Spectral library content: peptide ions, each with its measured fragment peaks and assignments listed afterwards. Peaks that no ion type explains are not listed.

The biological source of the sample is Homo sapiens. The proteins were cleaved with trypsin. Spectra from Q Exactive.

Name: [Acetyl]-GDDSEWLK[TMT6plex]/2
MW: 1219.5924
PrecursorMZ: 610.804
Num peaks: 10
159.0911 12 W immonium
215.0654 29 b2
230.1694 48 cleaved tag
302.0971 6 a3
330.0920 12 b3
376.2742 100 y1
399.1130 12 b4-18
417.1236 6 b4
489.3579 49 y2
675.4366 24 y3
Match probability: 99%

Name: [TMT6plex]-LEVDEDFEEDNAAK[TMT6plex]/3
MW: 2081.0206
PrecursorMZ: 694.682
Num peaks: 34
120.0807 100 F immonium
217.0815 4 internal-DE-28
227.0658 8 internal-DE-18
230.0770 5 internal-DN
230.1700 55 cleaved tag
245.0766 11 internal-DE
249.1233 4 internal-FE-28
277.1181 5 internal-FE
301.1138 4 internal-DNA
315.2587 6 a1
343.2539 12 b1
360.1042 4 internal-DED
376.2754 56 y1
444.2996 6 a2
447.3124 58 y2
472.2964 34 b2
518.3492 14 y3
543.3702 4 a3
571.3655 17 b3
615.3665 4 y4-17
632.3922 9 y4
686.3913 44 b4
730.3943 4 y5-17
747.4176 7 y5
787.4444 3 a5
815.4348 15 b5
859.4380 4 y6-17
876.4642 4 y6
912.4513 5 b6-18
930.4603 80 b6
988.4794 3 y7-17
1049.5367 4 a7
1077.5284 7 b7
1206.5773 3 b8
Match probability: 99%

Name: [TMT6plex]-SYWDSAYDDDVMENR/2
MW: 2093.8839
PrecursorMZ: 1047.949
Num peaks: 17
112.0863 17 R-17 immonium
136.0750 28 Y immonium
158.0918 18 y1-17
175.1184 37 y1
230.1696 100 cleaved tag
231.0609 18 internal-DD
272.1347 31 y2-17
289.1605 38 y2
289.2069 19 a1
317.2014 65 b1
452.2702 37 a2
480.2643 22 b2
549.2415 17 y4
648.3136 75 y5
763.3360 27 y6
781.3707 64 b4
878.3632 19 y7
Match probability: 99%